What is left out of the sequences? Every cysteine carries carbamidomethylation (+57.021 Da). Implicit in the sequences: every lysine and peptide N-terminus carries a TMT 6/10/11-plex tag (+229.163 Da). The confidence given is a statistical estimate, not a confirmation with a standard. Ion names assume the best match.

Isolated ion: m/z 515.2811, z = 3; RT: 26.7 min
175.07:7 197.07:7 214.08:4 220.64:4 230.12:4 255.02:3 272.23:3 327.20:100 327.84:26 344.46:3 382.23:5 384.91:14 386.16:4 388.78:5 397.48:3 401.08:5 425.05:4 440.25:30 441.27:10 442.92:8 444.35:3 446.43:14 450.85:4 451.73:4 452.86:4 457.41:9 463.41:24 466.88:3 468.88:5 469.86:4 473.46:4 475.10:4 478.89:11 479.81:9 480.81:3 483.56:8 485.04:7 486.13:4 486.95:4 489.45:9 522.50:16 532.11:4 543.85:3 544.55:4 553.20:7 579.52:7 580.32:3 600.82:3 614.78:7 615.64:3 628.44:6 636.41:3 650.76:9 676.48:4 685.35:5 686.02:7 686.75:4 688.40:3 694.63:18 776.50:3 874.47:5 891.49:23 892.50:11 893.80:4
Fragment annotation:
175.07,y1
272.23,y2
327.20,y6^2
384.91,y7^2
440.25,y4
441.27,y4+i
446.43,b6^2
457.41,b11^3
522.50,y9^2
685.35,b11^2
776.50,b5
891.49,b6
892.50,b6+i
What it could be: {"RGGFEDGRPAPR": "near certain"}
Modified residues: only the fixed ones; Mass error: -0.2 ppm; Share of listed intensity explained: 45%; Cleavages seen: 6 of 11; From protein: Eukaryotic translation initiation factor 3 subunit A (PCAL00307_LOCUS6359, A0A7S3ZQV0); Organism: Pelagomonas calceolata; Precursor neutral mass: 1542.821 Da; Order not shown by the fragments: R1-G3, F4-E5, G7-R8, P9-A10

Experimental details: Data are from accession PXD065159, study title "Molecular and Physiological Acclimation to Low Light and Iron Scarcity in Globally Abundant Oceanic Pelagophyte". Derived from Pelagomonas calceolata. Experimental condition: strain: CCMP1756; material: cells; medium: Aquil synthetic seawater; mixed conditions: iron replete, deplete and resupply at high and low light, day and night, plus pooled reference; fraction: 4. The peptides come from proteins digested with trypsin. Fragmentation was carried out by CID, with LTQ Orbitrap Velos as the instrument. Fragment masses are of low resolution, good to about 0.5 m/z.